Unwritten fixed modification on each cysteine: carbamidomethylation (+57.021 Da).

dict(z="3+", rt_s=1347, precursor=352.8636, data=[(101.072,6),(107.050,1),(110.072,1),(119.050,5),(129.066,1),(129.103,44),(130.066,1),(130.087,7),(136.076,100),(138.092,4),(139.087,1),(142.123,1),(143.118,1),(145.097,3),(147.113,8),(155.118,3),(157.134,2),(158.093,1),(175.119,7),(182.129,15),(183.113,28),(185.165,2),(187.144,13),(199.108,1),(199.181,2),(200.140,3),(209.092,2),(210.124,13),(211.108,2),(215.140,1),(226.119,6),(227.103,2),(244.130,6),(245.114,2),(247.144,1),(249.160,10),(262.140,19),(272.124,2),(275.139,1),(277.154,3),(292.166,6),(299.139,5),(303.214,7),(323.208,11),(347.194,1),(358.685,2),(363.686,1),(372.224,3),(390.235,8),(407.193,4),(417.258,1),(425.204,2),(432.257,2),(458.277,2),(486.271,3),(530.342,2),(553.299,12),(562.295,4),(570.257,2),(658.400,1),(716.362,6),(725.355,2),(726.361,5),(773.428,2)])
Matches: {"QVLYYKDK": "secure"}
Formula: C50H77N11O14; Monoisotopic mass: 1055.5651 Da; Mass error: +3.6 ppm; Intensity explained: 63%; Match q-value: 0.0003; Organism: Equus caballus; Precursor neutral mass: 1055.569 Da; Residues whose order the peaks leave open: Q1-L3
Matched peaks:
- a1, 101.072
- y1-H2O, 129.103
- y1-NH3, 130.087
- immonium Y, 136.076
- y1, 147.113
- a2, 200.140
- b2-H2O, 210.124
- b2-NH3, 211.108
- y2-H2O, 244.130
- y2-NH3, 245.114
- y2, 262.140
- y4²⁺, 277.154
- int. YK, 292.166
- b3-H2O, 323.208
- y5²⁺, 358.685
- y3-H2O, 372.224
- y3, 390.235
- int. YKD, 407.193
- b4-H2O, 486.271
- y4, 553.299
- int. YYKD, 570.257
- y5, 716.362
Likely co-fragmented peptide: TALDQINKR, charge 3, m/z 353.54; its peaks: y1 175.119, y2 303.214, y3 417.258, y4 530.342, y5 658.400, y6 773.428

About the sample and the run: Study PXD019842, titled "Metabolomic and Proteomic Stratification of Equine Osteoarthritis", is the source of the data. The sample derives from Equus caballus. Conditions of this sample: material: synovial fluid; extract: native (no depletion). The protein sample was treated with trypsin for digestion. Which instrument? Q Exactive.